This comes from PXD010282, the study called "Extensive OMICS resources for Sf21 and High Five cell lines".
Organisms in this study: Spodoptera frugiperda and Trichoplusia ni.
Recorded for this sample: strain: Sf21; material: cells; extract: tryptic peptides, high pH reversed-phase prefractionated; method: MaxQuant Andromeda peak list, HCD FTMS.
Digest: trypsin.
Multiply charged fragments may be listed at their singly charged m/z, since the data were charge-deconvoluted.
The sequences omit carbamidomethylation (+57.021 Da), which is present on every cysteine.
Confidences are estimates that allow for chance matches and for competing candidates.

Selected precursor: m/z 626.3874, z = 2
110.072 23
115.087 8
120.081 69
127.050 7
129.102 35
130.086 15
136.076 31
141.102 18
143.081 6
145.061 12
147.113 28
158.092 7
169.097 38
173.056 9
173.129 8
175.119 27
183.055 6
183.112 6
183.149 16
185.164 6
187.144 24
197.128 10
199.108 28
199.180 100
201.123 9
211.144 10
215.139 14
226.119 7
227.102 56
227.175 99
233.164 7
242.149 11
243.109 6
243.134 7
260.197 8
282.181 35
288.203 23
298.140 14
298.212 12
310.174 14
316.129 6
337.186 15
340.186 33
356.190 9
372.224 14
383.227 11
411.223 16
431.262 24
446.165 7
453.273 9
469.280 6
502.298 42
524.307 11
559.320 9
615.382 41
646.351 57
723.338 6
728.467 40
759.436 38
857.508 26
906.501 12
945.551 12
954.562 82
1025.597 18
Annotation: 147.11 = y1 +K, 260.20 = y2 +L, 431.26 = y4 +GN, 502.30 = y5 +A, 615.38 = y6 +I, 728.47 = y7 +I, 857.51 = y8 +E, 954.56 = y9 +P, 1025.60 = y10 +A, 227.18 = b2 +IL, 298.21 = b3 +A, 524.31 = b5 +PE, 129.10 = y1-H2O, 130.09 = y1-NH3, 199.18 = a2, 242.15 = internal-IAG, 243.11 = internal-AGN, 282.18 = internal-LAP, 298.14 = internal-APE, 340.19 = internal-PEI, 356.19 = internal-IAGN, 411.22 = internal-LAPE, 453.27 = internal-PEII
Top hit: ILAPEIIAGNLK [near certain]
Precursor error: +0.3 ppm
Explained intensity: 50%
Bonds covered: 9 of 11
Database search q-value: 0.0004
Precursor neutral mass: 1250.760 Da
Cleavage: one end was not made by the enzyme
Order not fixed by the main ion series: G9-N10